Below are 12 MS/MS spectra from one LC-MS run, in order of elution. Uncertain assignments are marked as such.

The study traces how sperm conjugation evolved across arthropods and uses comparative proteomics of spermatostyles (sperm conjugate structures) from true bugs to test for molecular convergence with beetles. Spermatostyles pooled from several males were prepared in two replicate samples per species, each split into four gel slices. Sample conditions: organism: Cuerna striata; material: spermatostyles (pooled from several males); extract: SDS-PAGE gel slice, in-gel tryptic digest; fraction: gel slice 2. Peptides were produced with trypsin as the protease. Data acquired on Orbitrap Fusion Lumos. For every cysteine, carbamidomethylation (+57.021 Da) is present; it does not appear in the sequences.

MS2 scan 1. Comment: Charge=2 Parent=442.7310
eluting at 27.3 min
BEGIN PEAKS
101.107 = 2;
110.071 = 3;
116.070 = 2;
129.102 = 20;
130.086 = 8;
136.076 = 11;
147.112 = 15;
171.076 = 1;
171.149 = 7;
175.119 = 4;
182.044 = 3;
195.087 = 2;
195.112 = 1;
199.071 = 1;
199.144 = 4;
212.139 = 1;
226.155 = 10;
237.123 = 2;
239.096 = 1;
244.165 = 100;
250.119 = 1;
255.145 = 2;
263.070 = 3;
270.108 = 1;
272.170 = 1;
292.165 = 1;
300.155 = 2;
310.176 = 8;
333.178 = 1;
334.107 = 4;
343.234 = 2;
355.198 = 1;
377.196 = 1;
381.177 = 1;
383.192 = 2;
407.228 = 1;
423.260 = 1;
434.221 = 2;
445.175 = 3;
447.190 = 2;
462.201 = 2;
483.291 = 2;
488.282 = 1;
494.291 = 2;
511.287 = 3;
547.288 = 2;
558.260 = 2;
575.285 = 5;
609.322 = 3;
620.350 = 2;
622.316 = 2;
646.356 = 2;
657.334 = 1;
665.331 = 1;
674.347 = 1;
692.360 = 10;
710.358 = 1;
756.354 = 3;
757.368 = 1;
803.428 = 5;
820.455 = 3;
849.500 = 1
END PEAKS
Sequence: KM[+15.9949]DALYK
Certainty: 99%
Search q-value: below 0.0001
Protein: succinate dehydrogenase (g.20517, A0A1B6EZ12)
Position in protein: 198-204
Neutral mass: 883.447 Da
Stretches of unproven order: none
Peaks accounted for:
a1: 101.107
y1-H2O: 129.102
y1-NH3: 130.086
Y immonium: 136.076
y1: 147.112
b2-CH4SO: 212.139
y2-H2O: 292.165
internal-DAL: 300.155
y2: 310.176
internal-M[+15.9949]DA: 334.107
y3: 423.260
precursor-NH3++: 434.221
b4-NH3: 445.175
internal-M[+15.9949]DAL: 447.190
b4: 462.201
y4: 494.291
b5-CH4SO: 511.287
a5: 547.288
b5-NH3: 558.260
b5: 575.285
y5: 609.322
b6-CH4SO: 674.347
y6-CH4SO: 692.360
y6: 756.354

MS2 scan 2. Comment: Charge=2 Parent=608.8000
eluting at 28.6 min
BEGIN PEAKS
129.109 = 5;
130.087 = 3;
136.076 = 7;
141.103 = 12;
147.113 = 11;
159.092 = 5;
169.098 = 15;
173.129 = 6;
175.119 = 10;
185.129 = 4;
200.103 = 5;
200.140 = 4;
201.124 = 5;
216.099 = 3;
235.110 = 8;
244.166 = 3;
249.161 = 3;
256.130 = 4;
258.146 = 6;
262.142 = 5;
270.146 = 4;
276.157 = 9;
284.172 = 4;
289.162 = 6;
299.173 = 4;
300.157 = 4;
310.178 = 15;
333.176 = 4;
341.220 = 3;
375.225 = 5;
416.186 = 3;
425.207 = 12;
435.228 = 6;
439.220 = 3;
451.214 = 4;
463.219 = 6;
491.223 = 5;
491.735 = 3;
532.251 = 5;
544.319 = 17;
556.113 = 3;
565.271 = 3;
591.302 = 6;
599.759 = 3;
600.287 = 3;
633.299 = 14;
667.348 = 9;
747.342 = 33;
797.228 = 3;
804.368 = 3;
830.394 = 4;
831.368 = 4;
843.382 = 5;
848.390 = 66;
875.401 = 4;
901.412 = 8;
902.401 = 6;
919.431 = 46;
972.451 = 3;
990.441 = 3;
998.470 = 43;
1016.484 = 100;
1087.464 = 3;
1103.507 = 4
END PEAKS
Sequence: LSPATNTNENR
Certainty: 99%
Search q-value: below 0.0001
Protein: Fibrous sheath-interacting protein 2 (g.27574, A0A1B6EJS3)
Position in protein: 470-480
Neutral mass: 1215.585 Da
Stretches of unproven order: N8-E9
Peaks accounted for:
internal-PA-CO: 141.103
internal-PA: 169.098
a2: 173.129
y1: 175.119
b2: 201.124
internal-TN: 216.099
internal-SPA: 256.130
internal-PAT: 270.146
y2: 289.162
y7-NH3++: 416.186
y8-H2O++: 451.214
y4: 532.251
precursor-NH3++: 600.287
y5: 633.299
b7-H2O: 667.348
y6: 747.342
y7-H2O: 830.394
y7-NH3: 831.368
y7: 848.390
y8-H2O: 901.412
y8-NH3: 902.401
y8: 919.431
y9-H2O: 998.470
y9: 1016.484
y10: 1103.507

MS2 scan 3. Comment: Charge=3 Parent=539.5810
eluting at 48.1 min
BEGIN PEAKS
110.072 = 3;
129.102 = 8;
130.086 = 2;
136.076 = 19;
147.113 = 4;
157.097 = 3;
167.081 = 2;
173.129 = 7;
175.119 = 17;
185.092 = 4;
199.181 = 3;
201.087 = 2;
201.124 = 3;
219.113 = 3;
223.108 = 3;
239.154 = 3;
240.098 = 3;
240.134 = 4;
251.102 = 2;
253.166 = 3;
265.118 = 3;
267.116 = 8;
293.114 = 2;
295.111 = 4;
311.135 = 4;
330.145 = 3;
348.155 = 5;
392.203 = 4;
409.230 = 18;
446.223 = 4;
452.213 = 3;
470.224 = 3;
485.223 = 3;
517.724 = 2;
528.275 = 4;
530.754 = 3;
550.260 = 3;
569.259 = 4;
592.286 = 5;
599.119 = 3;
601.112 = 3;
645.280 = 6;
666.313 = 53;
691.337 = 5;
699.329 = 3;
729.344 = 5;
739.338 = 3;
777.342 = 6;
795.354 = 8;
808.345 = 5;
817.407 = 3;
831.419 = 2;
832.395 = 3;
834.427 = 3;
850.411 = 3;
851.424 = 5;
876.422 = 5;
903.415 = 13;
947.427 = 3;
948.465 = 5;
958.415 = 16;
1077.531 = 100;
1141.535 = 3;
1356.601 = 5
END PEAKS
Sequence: YPGLCTNEKDEYK
Certainty: 60%
Also possible: anything else [40%]
Neutral mass: 1615.721 Da
Peaks accounted for:
y1-H2O: 129.102
y1-NH3: 130.086
Y immonium: 136.076
y1: 147.113
y12+++: 485.223
b11-H2O++: 645.280
y11: 1356.601

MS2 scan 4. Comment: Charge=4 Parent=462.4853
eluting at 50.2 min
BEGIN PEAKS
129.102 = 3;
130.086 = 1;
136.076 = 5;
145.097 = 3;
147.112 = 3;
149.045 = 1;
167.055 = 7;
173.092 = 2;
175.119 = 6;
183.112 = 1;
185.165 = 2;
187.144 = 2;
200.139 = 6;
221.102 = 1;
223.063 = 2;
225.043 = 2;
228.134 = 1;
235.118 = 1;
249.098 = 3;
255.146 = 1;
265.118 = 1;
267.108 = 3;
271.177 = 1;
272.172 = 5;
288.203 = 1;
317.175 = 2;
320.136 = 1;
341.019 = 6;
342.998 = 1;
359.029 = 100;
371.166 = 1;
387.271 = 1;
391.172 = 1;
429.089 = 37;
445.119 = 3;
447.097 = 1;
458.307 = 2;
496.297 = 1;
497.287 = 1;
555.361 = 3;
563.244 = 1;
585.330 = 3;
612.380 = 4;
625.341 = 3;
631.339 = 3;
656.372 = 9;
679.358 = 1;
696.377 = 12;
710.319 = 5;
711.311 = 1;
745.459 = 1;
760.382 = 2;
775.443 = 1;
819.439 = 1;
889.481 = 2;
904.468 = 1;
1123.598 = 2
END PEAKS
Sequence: TATPSHEPHNYGPAVLR
Certainty: 90%
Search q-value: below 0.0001
Neutral mass: 1845.912 Da
Stretches of unproven order: T1-A2, T3-E7, P8-H9
Peaks accounted for:
Y immonium: 136.076
a2: 145.097
b2: 173.092
y1: 175.119
y2-NH3: 271.177
y2: 288.203
y3: 387.271
y4: 458.307
y5: 555.361
y6: 612.380
y7: 775.443
y8: 889.481
y10: 1123.598

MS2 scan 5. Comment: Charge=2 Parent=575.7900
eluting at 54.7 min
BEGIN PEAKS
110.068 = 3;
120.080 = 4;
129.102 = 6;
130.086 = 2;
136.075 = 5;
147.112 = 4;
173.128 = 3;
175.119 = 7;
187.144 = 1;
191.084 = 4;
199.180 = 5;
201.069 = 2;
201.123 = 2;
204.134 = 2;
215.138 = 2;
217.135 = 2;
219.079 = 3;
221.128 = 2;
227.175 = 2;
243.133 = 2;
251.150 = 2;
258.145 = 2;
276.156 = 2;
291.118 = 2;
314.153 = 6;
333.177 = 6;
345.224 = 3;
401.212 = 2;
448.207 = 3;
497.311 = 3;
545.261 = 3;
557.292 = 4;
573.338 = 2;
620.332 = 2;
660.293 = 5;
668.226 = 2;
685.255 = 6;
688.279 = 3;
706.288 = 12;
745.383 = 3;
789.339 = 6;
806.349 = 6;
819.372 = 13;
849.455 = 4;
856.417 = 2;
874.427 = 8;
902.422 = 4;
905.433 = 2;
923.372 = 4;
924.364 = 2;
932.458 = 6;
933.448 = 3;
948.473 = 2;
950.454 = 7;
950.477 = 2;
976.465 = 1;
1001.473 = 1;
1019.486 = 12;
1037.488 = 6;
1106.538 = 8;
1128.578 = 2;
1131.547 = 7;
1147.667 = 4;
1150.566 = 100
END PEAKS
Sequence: IYENDIEVR
Certainty: 90%
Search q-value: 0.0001
Neutral mass: 1149.565 Da
Stretches of unproven order: N4-V8
Peaks accounted for:
Y immonium: 136.075
y1: 175.119
y6: 745.383
y7-H2O: 856.417
y7: 874.427
a8: 948.473
b8: 976.465
y8-H2O: 1019.486
y8: 1037.488
precursor: 1150.566
Another precursor seems to contribute: MSLIEEDGEK [z=2] - y1 147.112, b2 219.079, y2 276.156, y3 333.177, y6 706.288, y7 819.372, y8 932.458

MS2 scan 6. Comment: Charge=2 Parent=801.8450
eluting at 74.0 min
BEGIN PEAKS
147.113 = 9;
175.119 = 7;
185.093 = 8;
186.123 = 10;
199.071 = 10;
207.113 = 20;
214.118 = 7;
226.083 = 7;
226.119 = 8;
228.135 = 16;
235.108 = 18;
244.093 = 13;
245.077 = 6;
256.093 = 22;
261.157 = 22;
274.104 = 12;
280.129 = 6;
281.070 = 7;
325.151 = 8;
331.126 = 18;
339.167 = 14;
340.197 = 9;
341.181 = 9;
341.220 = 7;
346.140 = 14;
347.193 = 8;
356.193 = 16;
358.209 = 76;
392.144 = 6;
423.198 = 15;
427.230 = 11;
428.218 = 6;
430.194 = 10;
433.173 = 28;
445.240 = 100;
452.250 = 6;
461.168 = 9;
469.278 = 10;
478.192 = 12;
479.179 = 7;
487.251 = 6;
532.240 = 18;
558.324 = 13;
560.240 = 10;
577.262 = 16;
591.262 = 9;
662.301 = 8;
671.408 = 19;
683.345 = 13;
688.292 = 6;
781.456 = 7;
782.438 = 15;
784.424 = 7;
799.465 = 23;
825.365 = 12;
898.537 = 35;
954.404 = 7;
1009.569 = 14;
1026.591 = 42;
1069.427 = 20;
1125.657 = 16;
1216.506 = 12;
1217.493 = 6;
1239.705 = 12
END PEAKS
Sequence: GSELFDEYADEAEK
Certainty: 90%
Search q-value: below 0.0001
Protein: Vitellinogen open beta-sheet domain-containing protein (g.21242, A0A1B6GA61)
Position in protein: 147-160
Neutral mass: 1601.675 Da
Stretches of unproven order: G1-E3, D10-E11, A12-E13
Peaks accounted for:
y1: 147.113
b3-H2O: 256.093
b3: 274.104
y3: 347.193
y5: 591.262
y6: 662.301
y7: 825.365
y8: 954.404
y9: 1069.427
y10: 1216.506

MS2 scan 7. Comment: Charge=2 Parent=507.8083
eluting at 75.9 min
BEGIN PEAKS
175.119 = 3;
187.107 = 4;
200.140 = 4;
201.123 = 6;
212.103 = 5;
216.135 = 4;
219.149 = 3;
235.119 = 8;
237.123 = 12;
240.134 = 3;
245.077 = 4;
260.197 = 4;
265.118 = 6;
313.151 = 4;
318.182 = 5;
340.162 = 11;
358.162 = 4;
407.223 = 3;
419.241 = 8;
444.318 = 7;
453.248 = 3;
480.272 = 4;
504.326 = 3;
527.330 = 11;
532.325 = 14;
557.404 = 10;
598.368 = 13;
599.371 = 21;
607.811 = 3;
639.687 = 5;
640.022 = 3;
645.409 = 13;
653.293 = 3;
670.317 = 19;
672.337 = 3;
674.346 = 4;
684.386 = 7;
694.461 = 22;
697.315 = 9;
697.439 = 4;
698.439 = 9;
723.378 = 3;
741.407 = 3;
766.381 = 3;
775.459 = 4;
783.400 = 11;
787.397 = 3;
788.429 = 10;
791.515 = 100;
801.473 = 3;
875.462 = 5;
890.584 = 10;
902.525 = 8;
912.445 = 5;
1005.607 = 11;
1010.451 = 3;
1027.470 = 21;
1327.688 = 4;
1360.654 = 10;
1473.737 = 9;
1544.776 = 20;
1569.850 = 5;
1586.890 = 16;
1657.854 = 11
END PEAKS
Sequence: LGFVAGVVPR
Certainty: 90%
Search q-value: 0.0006
Neutral mass: 1013.602 Da
Stretches of unproven order: L1-F3, G6-P9
Peaks accounted for:
y1: 175.119
b3: 318.182
y5: 527.330
y6: 598.368
y7: 697.439

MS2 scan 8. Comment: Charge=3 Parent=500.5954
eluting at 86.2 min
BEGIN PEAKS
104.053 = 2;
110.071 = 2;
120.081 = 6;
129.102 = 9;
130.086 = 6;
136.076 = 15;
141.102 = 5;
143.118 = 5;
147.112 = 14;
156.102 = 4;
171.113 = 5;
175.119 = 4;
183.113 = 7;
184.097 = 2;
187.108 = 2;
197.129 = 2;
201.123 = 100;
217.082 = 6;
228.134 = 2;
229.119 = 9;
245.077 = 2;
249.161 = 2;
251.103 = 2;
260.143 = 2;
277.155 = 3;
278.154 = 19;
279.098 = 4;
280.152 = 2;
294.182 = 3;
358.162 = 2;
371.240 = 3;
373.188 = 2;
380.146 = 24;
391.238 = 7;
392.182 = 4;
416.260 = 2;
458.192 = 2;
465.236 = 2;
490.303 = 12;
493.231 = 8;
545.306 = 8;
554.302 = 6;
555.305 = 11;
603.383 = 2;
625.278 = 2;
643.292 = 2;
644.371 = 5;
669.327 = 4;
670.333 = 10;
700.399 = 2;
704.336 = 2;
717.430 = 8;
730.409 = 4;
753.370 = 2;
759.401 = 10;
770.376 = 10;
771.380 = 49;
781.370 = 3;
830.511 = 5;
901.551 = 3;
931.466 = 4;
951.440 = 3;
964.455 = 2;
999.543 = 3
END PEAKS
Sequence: NVDELAVDVEQLR
Certainty: 90%
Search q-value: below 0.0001
Protein: Fibrous sheath-interacting protein 2 (g.27574, A0A1B6EJS3)
Position in protein: 517-529
Neutral mass: 1498.764 Da
Stretches of unproven order: N1-E4, L5-V7, Q11-L12
Peaks accounted for:
y1: 175.119
y3: 416.260
b4: 458.192
y4: 545.306
b6-NH3: 625.278
y5: 644.371
y6: 759.401
Another precursor seems to contribute: VAINLPVFK [z=2] - y1 147.112, b2 171.113, y2 294.182, y4 490.303, y5 603.383, y6 717.430, y7 830.511, y8 901.551

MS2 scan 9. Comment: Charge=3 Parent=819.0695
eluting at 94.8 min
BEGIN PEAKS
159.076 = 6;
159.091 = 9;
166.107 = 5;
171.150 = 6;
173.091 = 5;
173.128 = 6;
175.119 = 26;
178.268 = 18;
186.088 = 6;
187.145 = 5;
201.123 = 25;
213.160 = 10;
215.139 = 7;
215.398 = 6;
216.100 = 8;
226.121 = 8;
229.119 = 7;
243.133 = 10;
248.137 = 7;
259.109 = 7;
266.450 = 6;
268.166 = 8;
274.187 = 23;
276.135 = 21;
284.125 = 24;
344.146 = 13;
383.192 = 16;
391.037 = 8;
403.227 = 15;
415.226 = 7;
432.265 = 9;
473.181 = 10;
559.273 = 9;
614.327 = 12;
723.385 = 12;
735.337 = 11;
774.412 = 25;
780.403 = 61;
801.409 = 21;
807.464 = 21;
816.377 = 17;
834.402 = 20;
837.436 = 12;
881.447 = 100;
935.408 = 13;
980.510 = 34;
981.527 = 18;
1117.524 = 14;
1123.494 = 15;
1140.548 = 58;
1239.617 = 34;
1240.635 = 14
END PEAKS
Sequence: FQVSAETAPGEVVCVTGGSFSLGR
Certainty: 90%
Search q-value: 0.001
Protein: GP-PDE domain-containing protein (g.30802, A0A1B6ETP9)
Position in protein: 46-69
Neutral mass: 2454.187 Da
Stretches of unproven order: F1-Q2, V3-A8, P9-E11, G18-G23
Peaks accounted for:
internal-SA: 159.076
internal-TA: 173.091
internal-VT-CO: 173.128
y1: 175.119
internal-VT: 201.123
internal-TGG: 216.100
internal-APG: 226.121
internal-EV: 229.119
a2: 248.137
b2-NH3: 259.109
b2: 276.135
internal-PGE: 284.125
internal-PGEV: 383.192
y4-NH3: 415.226
y7: 723.385
y8: 780.403
b8: 834.402
y9: 881.447
y10: 980.510
b11: 1117.524
y11: 1140.548
y12: 1239.617

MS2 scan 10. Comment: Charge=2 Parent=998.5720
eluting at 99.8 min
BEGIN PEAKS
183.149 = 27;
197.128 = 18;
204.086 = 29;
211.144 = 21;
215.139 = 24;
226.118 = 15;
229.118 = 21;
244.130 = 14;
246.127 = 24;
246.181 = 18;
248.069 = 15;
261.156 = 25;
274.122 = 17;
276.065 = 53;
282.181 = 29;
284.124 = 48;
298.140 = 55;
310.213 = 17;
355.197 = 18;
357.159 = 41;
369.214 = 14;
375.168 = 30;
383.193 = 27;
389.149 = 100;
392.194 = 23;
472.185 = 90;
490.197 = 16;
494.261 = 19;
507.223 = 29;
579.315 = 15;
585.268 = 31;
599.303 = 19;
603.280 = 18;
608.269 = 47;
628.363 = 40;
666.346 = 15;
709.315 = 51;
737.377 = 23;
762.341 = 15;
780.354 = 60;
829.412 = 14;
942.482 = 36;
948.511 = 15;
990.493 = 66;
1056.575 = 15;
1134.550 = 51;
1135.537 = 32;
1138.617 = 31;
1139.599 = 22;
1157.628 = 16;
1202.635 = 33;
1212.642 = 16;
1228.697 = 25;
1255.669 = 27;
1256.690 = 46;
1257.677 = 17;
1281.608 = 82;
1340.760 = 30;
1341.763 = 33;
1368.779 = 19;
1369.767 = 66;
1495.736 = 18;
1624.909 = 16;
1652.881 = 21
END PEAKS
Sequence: TLDDRDLLITVLPGEVVK
Certainty: 90%
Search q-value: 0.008
Protein: Chaperone DnaJ C-terminal domain-containing protein (g.7601, A0A1B6F892)
Position in protein: 79-96
Neutral mass: 1995.129 Da
Stretches of unproven order: T1-L2, D3-L7, I9-V11, P13-V16, V17-K18
Peaks accounted for:
b2-H2O: 197.128
b2: 215.139
y2: 246.181
y6: 628.363
b7: 829.412
b8: 942.482
b10-H2O: 1138.617
b10-NH3: 1139.599
b11: 1255.669
b12: 1368.779
Another precursor seems to contribute: IDCLTLFGSPIATTDMNK [z=2] - b2 229.118, y2 261.156, b3 389.149, y3 392.194, y4 507.223, b5 603.280, y5 608.269, y6 709.315, y7 780.354, y9 990.493, y11 1134.550, y12 1281.608, y14 1495.736

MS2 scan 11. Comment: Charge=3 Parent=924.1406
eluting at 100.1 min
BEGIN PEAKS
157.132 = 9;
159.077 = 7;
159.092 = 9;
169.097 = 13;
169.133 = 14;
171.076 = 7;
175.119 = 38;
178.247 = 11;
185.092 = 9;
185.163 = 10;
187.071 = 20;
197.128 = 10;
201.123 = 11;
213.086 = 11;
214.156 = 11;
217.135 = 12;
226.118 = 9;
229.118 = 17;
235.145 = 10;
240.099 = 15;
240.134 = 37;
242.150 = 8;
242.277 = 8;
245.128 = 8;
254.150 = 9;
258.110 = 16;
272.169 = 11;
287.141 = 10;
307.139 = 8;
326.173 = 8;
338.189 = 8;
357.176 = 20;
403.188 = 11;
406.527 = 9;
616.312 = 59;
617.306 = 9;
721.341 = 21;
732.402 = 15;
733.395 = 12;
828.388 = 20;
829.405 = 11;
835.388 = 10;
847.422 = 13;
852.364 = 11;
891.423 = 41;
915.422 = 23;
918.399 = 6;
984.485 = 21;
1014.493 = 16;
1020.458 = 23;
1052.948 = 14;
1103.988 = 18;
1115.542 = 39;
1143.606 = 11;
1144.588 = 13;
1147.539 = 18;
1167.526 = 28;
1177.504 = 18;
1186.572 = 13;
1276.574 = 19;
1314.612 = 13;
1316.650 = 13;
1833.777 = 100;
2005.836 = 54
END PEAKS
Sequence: VEQIAAIAQELNTLEYHDSVSVNAR
Certainty: 90%
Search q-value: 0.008
Neutral mass: 2769.400 Da
Stretches of unproven order: V1-E2, I4-A5, A6-L14, S19-A24
Peaks accounted for:
y1: 175.119
a2: 201.123
b2: 229.118
b3: 357.176
y7: 732.402
y8-H2O: 829.405
y8: 847.422
y16-NH3++: 915.422
y9: 984.485
y18-H2O++: 1014.493
y20++: 1115.542
y10: 1147.539
y11: 1276.574

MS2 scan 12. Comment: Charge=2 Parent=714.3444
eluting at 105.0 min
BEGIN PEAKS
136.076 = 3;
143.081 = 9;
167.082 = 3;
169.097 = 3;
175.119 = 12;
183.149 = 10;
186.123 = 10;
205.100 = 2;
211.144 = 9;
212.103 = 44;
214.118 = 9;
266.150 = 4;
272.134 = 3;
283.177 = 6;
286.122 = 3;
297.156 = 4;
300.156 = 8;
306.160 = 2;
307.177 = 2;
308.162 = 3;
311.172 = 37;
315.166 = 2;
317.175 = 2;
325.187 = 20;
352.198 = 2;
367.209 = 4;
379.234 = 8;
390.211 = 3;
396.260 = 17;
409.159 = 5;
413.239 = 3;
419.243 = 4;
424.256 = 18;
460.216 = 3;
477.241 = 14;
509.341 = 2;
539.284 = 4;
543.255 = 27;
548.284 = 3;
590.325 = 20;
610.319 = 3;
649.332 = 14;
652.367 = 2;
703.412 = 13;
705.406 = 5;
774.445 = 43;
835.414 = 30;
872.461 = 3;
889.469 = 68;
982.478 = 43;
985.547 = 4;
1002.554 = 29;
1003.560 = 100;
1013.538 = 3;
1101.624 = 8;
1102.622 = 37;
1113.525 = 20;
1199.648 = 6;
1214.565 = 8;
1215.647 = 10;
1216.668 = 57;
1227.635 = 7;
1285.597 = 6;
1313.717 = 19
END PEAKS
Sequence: AAATMFWTELMR
Certainty: 99%
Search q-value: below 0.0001
Protein: 4Fe-4S ferredoxin-type domain-containing protein (g.20468, A0A1B6GXA0)
Position in protein: 60-71
Neutral mass: 1426.674 Da
Stretches of unproven order: none
Peaks accounted for:
b2: 143.081
y1: 175.119
a3: 186.123
b3: 214.118
b4-H2O: 297.156
y2: 306.160
b4: 315.166
y3: 419.243
y4: 548.284
y5: 649.332
y6: 835.414
y7: 982.478
y8: 1113.525
y9: 1214.565
y10: 1285.597
Another precursor seems to contribute: LPNVIDALLSTNR [z=2] - b2 211.144, b3 325.187, y3 390.211, b4 424.256, y4 477.241, y5 590.325, b6 652.367, y6 703.412, y7 774.445, y8 889.469, y9 1002.554, y10 1101.624